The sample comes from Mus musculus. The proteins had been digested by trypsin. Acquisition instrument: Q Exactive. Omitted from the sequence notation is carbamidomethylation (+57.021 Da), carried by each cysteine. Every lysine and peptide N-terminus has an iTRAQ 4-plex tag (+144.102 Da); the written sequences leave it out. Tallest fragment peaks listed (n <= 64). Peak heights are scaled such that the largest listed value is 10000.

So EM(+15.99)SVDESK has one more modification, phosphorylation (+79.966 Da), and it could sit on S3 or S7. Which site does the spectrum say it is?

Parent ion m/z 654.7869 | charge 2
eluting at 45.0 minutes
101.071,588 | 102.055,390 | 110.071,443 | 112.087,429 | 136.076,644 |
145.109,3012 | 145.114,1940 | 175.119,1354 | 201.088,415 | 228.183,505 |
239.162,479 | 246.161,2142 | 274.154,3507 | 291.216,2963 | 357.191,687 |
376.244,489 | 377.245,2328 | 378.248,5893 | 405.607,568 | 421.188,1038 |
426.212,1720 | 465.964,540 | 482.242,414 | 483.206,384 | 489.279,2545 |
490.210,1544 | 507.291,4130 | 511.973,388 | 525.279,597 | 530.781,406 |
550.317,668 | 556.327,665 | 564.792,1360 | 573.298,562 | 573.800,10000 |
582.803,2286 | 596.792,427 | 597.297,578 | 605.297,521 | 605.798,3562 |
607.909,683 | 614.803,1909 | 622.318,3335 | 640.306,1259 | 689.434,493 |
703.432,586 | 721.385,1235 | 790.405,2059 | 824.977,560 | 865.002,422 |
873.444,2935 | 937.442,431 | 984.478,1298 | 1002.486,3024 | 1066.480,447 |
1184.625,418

The modified site is S3, giving EM(+15.99)S(+79.97)VDESK. There is a fit between y2 at 378.248, y3 at 507.291 and y4 at 622.318 and S3, and none between y2 at 378.248, y3 at 507.291 and y4 at 622.318 and S7.

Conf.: 99%
Fragment matches: 102.055 [immonium E] | 145.109 [intact tag] | 246.161 [a1] | 274.154 [b1] | 291.216 [y1] | 357.191 [b2-CH4SO] | 378.248 [y2] | 421.188 [b2] | 489.279 [y3-H2O] | 490.210 [b3-H3PO4] | 507.291 [y3] | 605.297 [y4-NH3] | 605.798 [precursor-H3PO4²⁺] | 622.318 [y4] | 721.385 [y5] | 790.405 [y6-H3PO4] | 937.442 [y7-H3PO4]